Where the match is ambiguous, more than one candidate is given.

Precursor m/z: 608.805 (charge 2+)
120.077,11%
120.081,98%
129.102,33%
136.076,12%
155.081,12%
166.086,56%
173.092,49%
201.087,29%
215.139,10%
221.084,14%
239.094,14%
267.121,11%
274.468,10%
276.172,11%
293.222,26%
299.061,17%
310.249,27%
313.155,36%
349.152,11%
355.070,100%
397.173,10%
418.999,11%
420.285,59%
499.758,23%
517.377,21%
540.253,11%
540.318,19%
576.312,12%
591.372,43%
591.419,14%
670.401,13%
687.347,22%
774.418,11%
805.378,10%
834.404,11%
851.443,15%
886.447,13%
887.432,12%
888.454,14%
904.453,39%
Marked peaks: 166.09: y1; 313.16: y2; 540.32: y4; 774.42: y6; 888.45: y7; 201.09: b2; 805.38: b7; 904.45: b8; 499.76: y8-H2O²⁺; 886.45: b8-H2O; 887.43: b8-NH3; 173.09: a2; 276.17: FK internal; 349.15: NSF internal; 120.08: Imm-F
Putative IDs:
#1 AEQNSFKVFF 0.99
Molecular formula: C58H81N13O16
Calculated mass: 1215.5924 Da
Bond coverage: 7 of 9
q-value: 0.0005
Protein match: 6-phosphofructo-2-kinase/fructose-2,6-bisphosphatase 2 (PFKFB2, O60825)
Position in protein: 144-153
Species: Homo sapiens
Neutral mass: 1215.595 Da
Order not fixed by the main ion series: A1-E2, S5-F6

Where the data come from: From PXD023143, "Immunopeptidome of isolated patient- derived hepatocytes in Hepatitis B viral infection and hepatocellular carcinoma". This one is from Homo sapiens. Conditions of this sample: extract: HLA-I bound peptides (immunoprecipitation). Digestion: none; peptides measured without protease treatment. The fragmentation method was HCD, and the measurements were made on Orbitrap Fusion Lumos.